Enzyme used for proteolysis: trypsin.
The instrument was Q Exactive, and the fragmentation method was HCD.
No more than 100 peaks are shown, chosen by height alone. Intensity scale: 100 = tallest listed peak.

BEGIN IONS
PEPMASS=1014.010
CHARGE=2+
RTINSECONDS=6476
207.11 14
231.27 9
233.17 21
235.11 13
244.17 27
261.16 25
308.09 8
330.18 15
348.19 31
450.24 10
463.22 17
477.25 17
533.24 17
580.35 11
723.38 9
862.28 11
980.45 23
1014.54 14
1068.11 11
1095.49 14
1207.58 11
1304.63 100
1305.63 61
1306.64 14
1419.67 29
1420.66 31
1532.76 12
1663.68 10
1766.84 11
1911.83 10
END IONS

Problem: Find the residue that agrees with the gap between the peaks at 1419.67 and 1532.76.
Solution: That is a gap of 113.09, so it matches leucine or isoleucine (L/I) (residue mass 113.08).

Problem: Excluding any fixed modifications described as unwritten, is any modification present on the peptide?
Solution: Yes. Mods: carbamidomethylation on C14.

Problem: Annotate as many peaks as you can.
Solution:
| m/z | ion |
|---|---|
| 244.17 | y(2)+ +PK |
| 533.24 | y(4)+ +C[Carbamidomethyl]E |
| 980.45 | y(8)+ |
| 1207.58 | y(10)+ +LN |
| 1304.63 | y(11)+ +P |
| 1419.67 | y(12)+ +D |
| 1532.76 | y(13)+ +L |
| 1766.84 | y(15)+ +SF |
| 261.16 | b(2)+ +LF |
| 348.19 | b(3)+ +S |
| 723.38 | b(6)+ +FLD |
| 330.18 | b(3)-H2O+ |
| 477.25 | b(4)-H2O+ |
| 233.17 | a(2)+ |
| 207.11 | FS-CO internal |
| 235.11 | FS internal |
| 463.22 | SFLD internal |
| 1305.63 | y(11)+ M+1 |
| 1306.64 | y(11)+ M+2 |

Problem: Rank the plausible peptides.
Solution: LFSFLDPLNYGNIC[Carbamidomethyl]EPK
Assignment confidence: high, 90%
Other contenders: n/a

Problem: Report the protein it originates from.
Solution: Nucleoporin NUP192 (NUP192, P47054), residues 1194 to 1210.